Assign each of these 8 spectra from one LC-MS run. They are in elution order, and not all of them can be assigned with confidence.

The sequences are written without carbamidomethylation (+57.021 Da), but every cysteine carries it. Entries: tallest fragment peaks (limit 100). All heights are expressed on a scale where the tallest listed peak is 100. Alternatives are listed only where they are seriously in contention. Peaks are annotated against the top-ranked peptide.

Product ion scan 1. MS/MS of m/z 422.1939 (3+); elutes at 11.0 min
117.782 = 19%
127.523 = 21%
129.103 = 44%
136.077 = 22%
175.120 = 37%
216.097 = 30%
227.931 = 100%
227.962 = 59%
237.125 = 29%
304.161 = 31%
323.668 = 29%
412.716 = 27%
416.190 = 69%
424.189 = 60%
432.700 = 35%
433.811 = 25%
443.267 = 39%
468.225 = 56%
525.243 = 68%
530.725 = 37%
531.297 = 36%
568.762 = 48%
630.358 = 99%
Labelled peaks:
m/z 175.120: y1 +R
m/z 304.161: y2 +E
m/z 323.668: y5++ +GRE
m/z 432.700: y6++ +W[+31.9898]
m/z 468.225: y7++ +A
m/z 525.243: y8++ +N
m/z 568.762: y9++ +S
m/z 216.097: b2 +QS
m/z 424.189: y6-NH3++
m/z 416.190: p-H2O+++
Proposed peptide: QSNAW[+31.9898]GREER
Estimated probability: 90%
Could also be: none close
Monoisotopic mass: 1263.5592 Da
Intensity explained: 45%
Cleavages seen: 7 of 9
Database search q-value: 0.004

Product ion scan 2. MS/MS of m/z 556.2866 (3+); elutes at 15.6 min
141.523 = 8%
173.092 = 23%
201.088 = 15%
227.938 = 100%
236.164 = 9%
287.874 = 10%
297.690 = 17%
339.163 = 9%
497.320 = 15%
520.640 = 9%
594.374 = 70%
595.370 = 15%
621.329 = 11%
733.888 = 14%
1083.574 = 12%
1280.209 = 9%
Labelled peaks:
m/z 497.320: y4
m/z 594.374: y5 +P
m/z 297.690: y5++
m/z 1083.574: y10
m/z 621.329: y12++ +GT
m/z 733.888: y15++ +GPA
m/z 201.088: b2 +AE
m/z 173.092: a2
Proposed peptide: AEGPAGTTSEATPPPRK
Estimated probability: 90%
Could also be: none close
Monoisotopic mass: 1665.8322 Da
Intensity explained: 51%
Cleavages seen: 5 of 16
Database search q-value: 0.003
Source protein: LRP chaperone MESD (Mesd, G5BEZ0)
Specificity: one end was not made by the enzyme

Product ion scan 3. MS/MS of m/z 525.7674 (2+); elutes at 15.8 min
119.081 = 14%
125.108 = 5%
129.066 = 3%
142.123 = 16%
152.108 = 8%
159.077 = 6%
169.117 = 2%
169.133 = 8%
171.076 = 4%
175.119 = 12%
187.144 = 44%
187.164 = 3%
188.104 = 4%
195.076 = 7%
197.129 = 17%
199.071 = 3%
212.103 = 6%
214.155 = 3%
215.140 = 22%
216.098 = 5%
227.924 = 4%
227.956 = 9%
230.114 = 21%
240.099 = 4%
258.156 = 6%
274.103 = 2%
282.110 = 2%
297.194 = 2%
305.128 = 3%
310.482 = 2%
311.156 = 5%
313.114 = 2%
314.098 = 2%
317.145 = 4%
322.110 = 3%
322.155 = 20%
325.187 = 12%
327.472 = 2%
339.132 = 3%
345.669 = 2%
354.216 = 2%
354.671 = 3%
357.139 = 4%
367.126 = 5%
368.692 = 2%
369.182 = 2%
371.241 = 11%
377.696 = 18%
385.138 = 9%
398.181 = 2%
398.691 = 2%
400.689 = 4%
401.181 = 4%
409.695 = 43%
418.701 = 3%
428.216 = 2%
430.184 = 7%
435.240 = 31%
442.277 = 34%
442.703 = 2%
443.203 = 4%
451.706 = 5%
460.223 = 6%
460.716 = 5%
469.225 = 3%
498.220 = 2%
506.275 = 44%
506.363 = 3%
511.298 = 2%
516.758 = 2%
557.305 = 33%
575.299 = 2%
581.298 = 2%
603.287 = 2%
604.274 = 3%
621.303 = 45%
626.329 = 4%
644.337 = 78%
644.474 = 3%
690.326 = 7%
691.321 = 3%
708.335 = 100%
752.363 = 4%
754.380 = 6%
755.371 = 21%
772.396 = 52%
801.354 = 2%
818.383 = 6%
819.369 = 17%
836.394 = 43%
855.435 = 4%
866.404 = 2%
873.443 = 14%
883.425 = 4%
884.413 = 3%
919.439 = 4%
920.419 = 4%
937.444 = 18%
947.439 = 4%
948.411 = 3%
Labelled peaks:
m/z 175.119: y1 +R
m/z 322.155: y2 +M[+15.9949]
m/z 435.240: y3 +I
m/z 506.275: y4 +A
m/z 621.303: y5 +N[+0.9840]
m/z 311.156: y5++
m/z 708.335: y6 +S
m/z 354.671: y6++
m/z 836.394: y7 +Q
m/z 418.701: y7++
m/z 937.444: y8 +T
m/z 469.225: y8++
m/z 215.140: b2 +LT
m/z 258.156: y2-CH4SO
m/z 305.128: y2-NH3
m/z 371.241: y3-CH4SO
m/z 442.277: y4-CH4SO
m/z 557.305: y5-CH4SO
m/z 604.274: y5-NH3
m/z 644.337: y6-CH4SO
m/z 690.326: y6-H2O
m/z 345.669: y6-H2O++
m/z 772.396: y7-CH4SO
m/z 818.383: y7-H2O
m/z 819.369: y7-NH3
m/z 409.695: y7-H2O++
m/z 873.443: y8-CH4SO
m/z 919.439: y8-H2O
m/z 920.419: y8-NH3
m/z 460.223: y8-H2O++
m/z 460.716: y8-NH3++
m/z 197.129: b2-H2O
m/z 325.187: b3-H2O
m/z 187.144: a2
m/z 516.758: p-H2O++
m/z 188.104: int(QS-CO)
m/z 212.103: int(TQ-H2O)
m/z 216.098: int(QS)
m/z 230.114: int(TQ)
m/z 274.103: int(SN[+0.9840]A)
m/z 317.145: int(TQS)
Proposed peptide: LTQSN[+0.9840]AIM[+15.9949]R
Estimated probability: 99%
Could also be: none close
Monoisotopic mass: 1049.5175 Da
Intensity explained: 75%
Cleavages seen: 8 of 8
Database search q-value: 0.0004

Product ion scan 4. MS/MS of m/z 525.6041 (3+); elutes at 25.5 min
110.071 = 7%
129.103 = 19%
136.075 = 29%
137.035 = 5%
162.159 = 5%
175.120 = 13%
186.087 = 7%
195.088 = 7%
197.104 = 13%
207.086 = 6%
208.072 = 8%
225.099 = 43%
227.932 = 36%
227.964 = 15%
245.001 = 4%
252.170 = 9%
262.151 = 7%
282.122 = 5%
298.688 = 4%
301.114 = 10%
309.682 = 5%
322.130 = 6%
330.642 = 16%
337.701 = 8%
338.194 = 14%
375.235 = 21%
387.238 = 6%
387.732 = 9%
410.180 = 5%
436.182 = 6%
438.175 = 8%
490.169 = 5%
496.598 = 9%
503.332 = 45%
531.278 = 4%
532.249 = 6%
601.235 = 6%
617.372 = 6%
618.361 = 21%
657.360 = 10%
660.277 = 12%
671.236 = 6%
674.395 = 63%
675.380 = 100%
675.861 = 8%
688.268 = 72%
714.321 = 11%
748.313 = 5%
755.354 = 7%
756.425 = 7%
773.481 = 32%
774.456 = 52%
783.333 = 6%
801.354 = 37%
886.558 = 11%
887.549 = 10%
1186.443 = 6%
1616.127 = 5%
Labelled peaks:
m/z 175.120: y1 +R
m/z 262.151: y2 +S
m/z 375.235: y3 +L
m/z 503.332: y4 +K
m/z 252.170: y4++
m/z 618.361: y5 +N[+0.9840]
m/z 309.682: y5++
m/z 675.380: y6 +G
m/z 338.194: y6++
m/z 774.456: y7 +V
m/z 387.732: y7++
m/z 675.861: y12++
m/z 225.099: b2 +SH
m/z 282.122: b3 +G
m/z 410.180: b4 +Q
m/z 688.268: b6 +DY
m/z 801.354: b7 +L
m/z 657.360: y6-H2O
m/z 207.086: b2-H2O
m/z 671.236: b6-NH3
m/z 783.333: b7-H2O
m/z 197.104: a2
m/z 660.277: a6
m/z 186.087: int(GQ)
m/z 195.088: int(HG)
m/z 301.114: int(GQD)
m/z 438.175: int(HGQD)
m/z 110.071: H immonium
m/z 136.075: Y immonium
Proposed peptide: SHGQDYLVGN[+0.9840]KLSR
Estimated probability: 99%
Could also be: none close
Monoisotopic mass: 1573.7849 Da
Intensity explained: 64%
Cleavages seen: 11 of 13
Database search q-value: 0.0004
Source protein: Glutathione S-transferase (LOC101714852, G5BC72)

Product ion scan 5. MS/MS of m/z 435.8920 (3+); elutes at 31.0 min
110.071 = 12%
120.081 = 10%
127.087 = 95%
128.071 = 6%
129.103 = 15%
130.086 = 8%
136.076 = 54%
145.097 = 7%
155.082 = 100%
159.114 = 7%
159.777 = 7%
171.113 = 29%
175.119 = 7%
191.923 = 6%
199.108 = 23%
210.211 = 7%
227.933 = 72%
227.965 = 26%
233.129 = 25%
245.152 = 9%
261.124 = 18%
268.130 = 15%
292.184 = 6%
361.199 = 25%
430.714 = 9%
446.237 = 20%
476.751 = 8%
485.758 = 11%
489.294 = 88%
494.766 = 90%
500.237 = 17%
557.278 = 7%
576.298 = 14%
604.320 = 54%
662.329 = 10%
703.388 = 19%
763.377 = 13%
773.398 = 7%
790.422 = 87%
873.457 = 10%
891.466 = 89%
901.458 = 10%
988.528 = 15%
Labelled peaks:
m/z 489.294: y3 +WRK
m/z 245.152: y3++
m/z 604.320: y4 +D
m/z 703.388: y5 +V
m/z 790.422: y6 +S
m/z 891.466: y7 +T
m/z 446.237: y7++
m/z 988.528: y8 +P
m/z 494.766: y8++
m/z 576.298: y9++ +Y
m/z 155.082: b2 +GP
m/z 129.103: y1-H2O
m/z 130.086: y1-NH3
m/z 773.398: y6-NH3
m/z 873.457: y7-H2O
m/z 485.758: y8-H2O++
m/z 127.087: a2
m/z 171.113: int(PT-CO)
m/z 199.108: int(PT)
m/z 233.129: int(PY-CO)
m/z 261.124: int(PY)
m/z 500.237: int(PTSVD)
m/z 136.076: Y immonium
Proposed peptide: GPYPTSVDWRK
Estimated probability: 99%
Could also be: none close
Monoisotopic mass: 1304.6513 Da
Intensity explained: 77%
Cleavages seen: 7 of 10
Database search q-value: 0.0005
Source protein: Pro-cathepsin H (CTSH, G5B3N9)
Specificity: one end was not made by the enzyme

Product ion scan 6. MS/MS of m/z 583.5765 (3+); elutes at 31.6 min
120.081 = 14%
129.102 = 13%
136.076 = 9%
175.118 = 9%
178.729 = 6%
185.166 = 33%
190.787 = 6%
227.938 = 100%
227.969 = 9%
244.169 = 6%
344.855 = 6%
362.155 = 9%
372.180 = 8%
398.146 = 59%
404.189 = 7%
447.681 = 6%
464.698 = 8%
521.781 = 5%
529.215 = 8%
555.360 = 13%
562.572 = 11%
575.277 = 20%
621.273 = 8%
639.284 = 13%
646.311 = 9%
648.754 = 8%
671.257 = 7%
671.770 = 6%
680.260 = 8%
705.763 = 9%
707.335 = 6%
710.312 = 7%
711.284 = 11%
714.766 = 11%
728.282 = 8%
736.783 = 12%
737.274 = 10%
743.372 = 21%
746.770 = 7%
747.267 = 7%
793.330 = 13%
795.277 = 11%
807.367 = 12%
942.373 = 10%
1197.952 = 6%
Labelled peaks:
m/z 175.118: y1 +R
m/z 639.284: y5
m/z 710.312: y6 +A
m/z 807.367: y7 +P
m/z 404.189: y7++
m/z 711.284: y12++
m/z 680.260: b6
m/z 795.277: b7 +D
m/z 942.373: b8 +F
m/z 575.277: y5-CH4SO
m/z 621.273: y5-H2O
m/z 743.372: y7-CH4SO
m/z 185.166: a2
m/z 120.081: F immonium
Proposed peptide: VLDQGEDFPATEM[+15.9949]SR with a potassium ion in place of a proton (+37.956 Da) (unlocalised)
Estimated probability: 90%
Could also be: none close

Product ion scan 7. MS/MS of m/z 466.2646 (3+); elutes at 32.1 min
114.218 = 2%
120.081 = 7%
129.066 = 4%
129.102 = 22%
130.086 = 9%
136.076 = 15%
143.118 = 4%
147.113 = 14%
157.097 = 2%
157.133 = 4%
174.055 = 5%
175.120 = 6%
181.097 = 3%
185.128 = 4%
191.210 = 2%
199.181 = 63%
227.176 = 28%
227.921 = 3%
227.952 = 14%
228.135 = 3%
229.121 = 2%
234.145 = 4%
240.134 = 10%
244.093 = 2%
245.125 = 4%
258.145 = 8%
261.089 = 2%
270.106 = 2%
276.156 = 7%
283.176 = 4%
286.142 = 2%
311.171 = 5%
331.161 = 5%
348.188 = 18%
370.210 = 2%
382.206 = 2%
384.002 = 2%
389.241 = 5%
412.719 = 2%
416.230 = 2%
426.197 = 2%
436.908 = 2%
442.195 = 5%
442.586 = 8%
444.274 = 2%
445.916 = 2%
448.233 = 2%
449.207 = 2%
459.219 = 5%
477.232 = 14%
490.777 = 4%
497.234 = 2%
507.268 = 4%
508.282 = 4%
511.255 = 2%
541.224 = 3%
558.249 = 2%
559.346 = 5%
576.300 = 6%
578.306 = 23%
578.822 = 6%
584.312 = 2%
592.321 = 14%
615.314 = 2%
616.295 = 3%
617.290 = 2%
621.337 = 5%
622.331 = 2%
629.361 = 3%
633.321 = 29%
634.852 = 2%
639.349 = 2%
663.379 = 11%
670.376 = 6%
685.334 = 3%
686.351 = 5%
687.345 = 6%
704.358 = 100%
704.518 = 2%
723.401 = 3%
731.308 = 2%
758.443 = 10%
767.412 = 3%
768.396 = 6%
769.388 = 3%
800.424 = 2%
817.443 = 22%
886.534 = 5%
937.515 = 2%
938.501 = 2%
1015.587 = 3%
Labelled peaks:
m/z 147.113: y1 +K
m/z 276.156: y2 +E
m/z 389.241: y3 +L
m/z 559.346: y5 +GL
m/z 758.443: y7 +AQ
m/z 886.534: y8 +K
m/z 1015.587: y9 +E
m/z 634.852: y12++ +LS[-18.0106]A
m/z 663.379: y13++ +G
m/z 442.586: y13+++
m/z 129.066: b2 +AG
m/z 311.171: b4 +LS[-18.0106]
m/z 382.206: b5 +A
m/z 511.255: b6 +E
m/z 639.349: b7 +K
m/z 448.233: b10++ +AQG
m/z 129.102: y1-H2O
m/z 130.086: y1-NH3
m/z 258.145: y2-H2O
m/z 670.376: y6-NH3
m/z 621.337: b7-H2O
m/z 622.331: b7-NH3
m/z 283.176: a4
Proposed peptide: AGLS[-18.0106]AEKAQGLLEK
Estimated probability: 65%
Could also be: AGLSAE[-18.0106]KAQGLLEK, probability 20%
Source protein: Glutathione S-transferase kappa (Gstk1, A0AAX6RII6)

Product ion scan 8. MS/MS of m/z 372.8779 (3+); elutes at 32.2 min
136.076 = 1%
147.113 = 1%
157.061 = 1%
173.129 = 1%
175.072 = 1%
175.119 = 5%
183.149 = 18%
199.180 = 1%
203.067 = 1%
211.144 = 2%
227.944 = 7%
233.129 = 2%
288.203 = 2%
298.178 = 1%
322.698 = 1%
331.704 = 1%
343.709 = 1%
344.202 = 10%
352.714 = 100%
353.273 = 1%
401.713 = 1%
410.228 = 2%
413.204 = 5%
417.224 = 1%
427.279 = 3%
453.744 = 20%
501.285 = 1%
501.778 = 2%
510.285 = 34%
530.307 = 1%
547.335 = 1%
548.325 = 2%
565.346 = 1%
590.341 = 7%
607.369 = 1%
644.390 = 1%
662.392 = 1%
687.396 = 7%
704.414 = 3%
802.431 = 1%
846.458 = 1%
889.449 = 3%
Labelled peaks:
m/z 175.119: y1 +R
m/z 288.203: y2 +L
m/z 607.369: y4 +YR
m/z 352.714: y5++ +P
m/z 410.228: y6++ +D
m/z 453.744: y7++ +S
m/z 510.285: y8++ +L
m/z 211.144: b2 +PL
m/z 298.178: b3 +S
m/z 413.204: b4 +D
m/z 427.279: y3-NH3
m/z 590.341: y4-NH3
m/z 687.396: y5-NH3
m/z 344.202: y5-NH3++
m/z 401.713: y6-NH3++
m/z 889.449: y7-NH3
m/z 501.285: y8-H2O++
m/z 183.149: a2
m/z 175.072: int(SD-CO)
m/z 203.067: int(SD)
m/z 417.224: int(PYR)
m/z 530.307: int(PYRL)
m/z 136.076: Y immonium
Proposed peptide: PLSDPYRLR
Estimated probability: 99%
Could also be: none close
Monoisotopic mass: 1115.6087 Da
Intensity explained: 88%
Cleavages seen: 7 of 8
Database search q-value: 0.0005
Specificity: one end was not made by the enzyme

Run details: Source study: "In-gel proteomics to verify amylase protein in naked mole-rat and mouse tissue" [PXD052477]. Species in the dataset: Mus musculus and Heterocephalus glaber. Sample details: extract: in-gel tryptic digest. Digest: trypsin. Fragmentation: HCD; instrument: Orbitrap Exploris 480.